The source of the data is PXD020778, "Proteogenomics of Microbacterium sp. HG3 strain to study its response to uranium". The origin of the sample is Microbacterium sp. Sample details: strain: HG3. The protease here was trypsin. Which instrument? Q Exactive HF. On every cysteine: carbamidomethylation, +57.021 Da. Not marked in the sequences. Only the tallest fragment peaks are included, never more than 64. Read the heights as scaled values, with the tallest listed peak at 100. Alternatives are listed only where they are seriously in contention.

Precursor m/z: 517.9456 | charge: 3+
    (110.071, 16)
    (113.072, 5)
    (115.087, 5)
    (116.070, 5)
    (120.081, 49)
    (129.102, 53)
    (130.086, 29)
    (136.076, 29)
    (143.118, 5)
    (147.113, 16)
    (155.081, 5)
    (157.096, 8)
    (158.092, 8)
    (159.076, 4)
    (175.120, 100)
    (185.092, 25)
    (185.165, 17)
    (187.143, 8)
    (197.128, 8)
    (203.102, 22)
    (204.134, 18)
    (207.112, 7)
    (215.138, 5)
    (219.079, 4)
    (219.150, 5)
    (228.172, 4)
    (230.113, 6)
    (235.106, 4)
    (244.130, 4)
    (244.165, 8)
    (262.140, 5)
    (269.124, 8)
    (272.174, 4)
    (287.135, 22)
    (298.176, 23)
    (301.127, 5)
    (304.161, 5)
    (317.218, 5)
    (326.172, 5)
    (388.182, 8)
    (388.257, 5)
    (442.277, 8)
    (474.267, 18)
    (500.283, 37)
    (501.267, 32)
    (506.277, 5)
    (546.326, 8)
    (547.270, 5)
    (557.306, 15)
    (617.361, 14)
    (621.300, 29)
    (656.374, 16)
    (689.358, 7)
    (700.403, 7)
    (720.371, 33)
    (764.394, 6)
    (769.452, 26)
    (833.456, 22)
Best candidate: VKQADFVM(+15.99)ASAALGK
Match probability: 99%
Modified residues: oxidation on M8
Chemical formula: C68H114N18O21S
Matched intensity: 26%
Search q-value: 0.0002
Source protein: ABC transporter permease (MLI01_17750, A0A4Y4B8Z2)
Position in protein: 198-212
Neutral mass: 1550.815 Da
Residues the ladder does not order: V1-K2, Q3-F6
Assigned peaks:
    (110.071, 16) "?"
    (113.072, 5) "?"
    (115.087, 5) "?"
    (116.070, 5) "?"
    (120.081, 49) "imm(F)"
    (129.102, 53) "y1-H2O"
    (130.086, 29) "y1-NH3"
    (136.076, 29) "?"
    (143.118, 5) "?"
    (147.113, 16) "y1"
    (155.081, 5) "?"
    (157.096, 8) "?"
    (158.092, 8) "?"
    (159.076, 4) "?"
    (175.120, 100) "?"
    (185.092, 25) "?"
    (185.165, 17) "?"
    (187.143, 8) "?"
    (197.128, 8) "?"
    (203.102, 22) "?"
    (204.134, 18) "y2"
    (207.112, 7) "?"
    (215.138, 5) "?"
    (219.079, 4) "?"
    (219.150, 5) "?"
    (228.172, 4) "b2"
    (230.113, 6) "?"
    (235.106, 4) "?"
    (244.130, 4) "?"
    (244.165, 8) "?"
    (262.140, 5) "?"
    (269.124, 8) "?"
    (272.174, 4) "?"
    (287.135, 22) "?"
    (298.176, 23) "?"
    (301.127, 5) "?"
    (304.161, 5) "?"
    (317.218, 5) "y3"
    (326.172, 5) "?"
    (388.182, 8) "?"
    (388.257, 5) "y4"
    (442.277, 8) "?"
    (474.267, 18) "?"
    (500.283, 37) "?"
    (501.267, 32) "?"
    (506.277, 5) "?"
    (546.326, 8) "y6"
    (547.270, 5) "b10++"
    (557.306, 15) "?"
    (617.361, 14) "y7"
    (621.300, 29) "?"
    (656.374, 16) "?"
    (689.358, 7) "b6"
    (700.403, 7) "y8-CH4SO"
    (720.371, 33) "?"
    (764.394, 6) "y8"
    (769.452, 26) "?"
    (833.456, 22) "?"
Likely interfering peptide: TTLVDAM(+15.99)LR, charge 2, m/z 518.28; its peaks: y1 175.120, b2 203.102, y4 506.277, y5 621.300, y6 720.371, y7 833.456